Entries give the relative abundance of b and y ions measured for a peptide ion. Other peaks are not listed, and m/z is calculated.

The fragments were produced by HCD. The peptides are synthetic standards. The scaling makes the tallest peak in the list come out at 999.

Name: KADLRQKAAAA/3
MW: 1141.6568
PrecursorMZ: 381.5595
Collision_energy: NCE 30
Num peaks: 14
161.092 533 y2
200.139 40 b2
216.134 13 y5(2+)
232.129 53 y3
315.166 306 b3
414.756 999 y8(2+)
420.756 80 b7(2+)
428.250 120 b4
456.275 240 b8(2+)
472.270 266 y9(2+)
491.793 266 b9(2+)
507.788 786 y10(2+)
527.312 107 b10(2+)
712.410 226 b6

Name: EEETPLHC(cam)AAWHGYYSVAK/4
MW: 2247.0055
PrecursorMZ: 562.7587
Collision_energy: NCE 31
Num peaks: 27
147.113 210 y1
218.150 120 y2
259.092 50 b2
317.218 10 y3
404.250 30 y4
462.732 170 y8(2+)
517.238 340 y13(3+)
554.933 90 y14(3+)
555.772 40 y9(2+)
567.314 50 y5
587.284 999 y15(3+)
591.291 40 y10(2+)
620.966 280 y16(3+)
626.809 70 y11(2+)
663.981 60 y17(3+)
706.824 250 y12(2+)
730.377 60 y6
775.354 350 y13(2+)
787.398 310 y7
831.896 90 y14(2+)
836.378 50 b7
880.422 110 y15(2+)
924.457 80 y8
930.946 20 y16(2+)
1110.537 20 y9
1181.574 20 y10
1252.611 20 y11

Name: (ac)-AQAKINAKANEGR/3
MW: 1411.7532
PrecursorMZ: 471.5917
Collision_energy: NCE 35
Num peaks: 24
175.119 170 y1
232.140 300 y2
242.114 310 b2
273.635 20 y5(2+)
313.151 120 b3
337.683 110 y6(2+)
361.183 100 y3
373.201 80 y7(2+)
430.223 180 y8(2+)
475.226 370 y4
486.765 180 y9(2+)
526.796 20 b10(2+)
546.263 999 y5
550.812 200 y10(2+)
554.330 60 b5
586.331 280 y11(2+)
650.360 50 y12(2+)
668.373 50 b6
674.358 260 y6
739.410 20 b7
745.395 170 y7
859.438 310 y8
972.522 120 y9
1100.617 10 y10

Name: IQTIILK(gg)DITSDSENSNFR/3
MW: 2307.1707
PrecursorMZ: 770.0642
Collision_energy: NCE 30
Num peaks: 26
175.119 100 y1
242.150 999 b2
322.187 80 y2
343.198 440 b3
436.230 80 y3
456.282 170 b4
523.262 190 y4
569.366 100 b5
578.747 40 y10(2+)
637.305 370 y5
682.450 30 b6
766.348 180 y6
813.871 420 y13(2+)
853.380 579 y7
870.413 509 y14(2+)
926.955 300 y15(2+)
968.407 430 y8
983.497 70 y16(2+)
1034.021 240 y17(2+)
1039.615 50 b8
1055.439 889 y9
1156.487 959 y10
1269.571 230 y11
1384.598 450 y12
1626.735 110 y13
1739.819 30 y14

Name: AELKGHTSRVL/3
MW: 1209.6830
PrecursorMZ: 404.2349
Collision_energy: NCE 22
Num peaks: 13
201.087 230 b2
288.179 40 y5(2+)
318.677 90 b6(2+)
356.709 10 y6(2+)
369.201 30 b7(2+)
385.219 70 y7(2+)
449.267 190 y8(2+)
474.303 80 y4
505.809 999 y9(2+)
570.330 220 y10(2+)
575.351 130 y5
636.346 30 b6
769.432 40 y7

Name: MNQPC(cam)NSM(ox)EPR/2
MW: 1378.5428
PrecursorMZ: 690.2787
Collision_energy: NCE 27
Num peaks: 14
246.091 180 b2
272.172 130 y2
374.149 270 b3
401.214 30 y3
455.181 10 y7(2+)
503.708 300 y8(2+)
548.250 30 y4
567.737 130 y9(2+)
624.758 20 y10(2+)
635.282 60 y5
749.325 60 y6
909.355 50 y7
1006.408 999 y8
1134.467 40 y9

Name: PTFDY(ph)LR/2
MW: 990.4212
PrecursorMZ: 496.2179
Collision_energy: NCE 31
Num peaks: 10
175.119 100 y1
199.108 220 b2
288.203 20 y2
397.168 30 y5(2+)
461.203 30 b4
531.233 210 y3
646.260 330 y4
704.233 10 b5
793.328 979 y5
894.376 999 y6

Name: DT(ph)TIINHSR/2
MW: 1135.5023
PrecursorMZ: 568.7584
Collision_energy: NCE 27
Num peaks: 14
175.119 40 y1
262.151 140 y2
297.048 30 b2
313.672 40 y5(2+)
370.214 80 y6(2+)
398.096 30 b3
399.210 180 y3
420.738 300 y7(2+)
511.180 60 b4
513.253 649 y4
626.337 999 y5
739.421 400 y6
840.469 130 y7
875.366 10 b7

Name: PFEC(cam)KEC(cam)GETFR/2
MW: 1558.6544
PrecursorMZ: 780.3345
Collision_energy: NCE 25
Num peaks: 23
175.119 190 y1
245.128 390 b2
322.187 80 y2
374.171 649 b3
423.235 260 y3
534.202 240 b4
593.753 330 y9(2+)
609.299 250 y5
658.274 879 y10(2+)
662.297 420 b5
731.808 999 y11(2+)
769.330 639 y6
791.339 220 b6
898.372 989 y7
951.370 150 b7
1008.391 40 b8
1026.467 450 y8
1137.434 170 b9
1186.498 699 y9
1238.482 50 b10
1315.541 539 y10
1385.550 90 b11
1462.609 90 y11

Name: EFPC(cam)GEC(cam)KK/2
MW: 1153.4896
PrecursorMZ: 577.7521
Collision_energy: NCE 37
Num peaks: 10
147.113 330 y1
275.208 100 y2
277.118 70 b2
391.170 90 y6(2+)
435.238 210 y3
439.697 999 y7(2+)
564.281 40 y4
621.302 500 y5
781.333 689 y6
878.386 789 y7

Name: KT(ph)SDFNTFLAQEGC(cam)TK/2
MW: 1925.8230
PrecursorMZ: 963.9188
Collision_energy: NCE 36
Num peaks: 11
147.113 308 y1
248.160 352 y2
408.191 264 y3
465.213 940 y4
594.255 573 y5
722.314 441 y6
793.351 999 y7
906.435 646 y8
1053.503 308 y9
1154.551 294 y10
1268.594 220 y11

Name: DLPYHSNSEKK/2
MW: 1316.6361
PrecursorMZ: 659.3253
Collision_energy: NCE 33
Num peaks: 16
147.113 190 y1
229.118 80 b2
275.208 120 y2
326.171 40 b3
415.212 160 y7(2+)
496.743 70 y8(2+)
545.270 999 y9(2+)
601.812 120 y10(2+)
605.325 30 y5
626.293 20 b5
692.357 140 y6
713.325 20 b6
829.416 200 y7
992.480 100 y8
1043.443 40 b9
1089.532 170 y9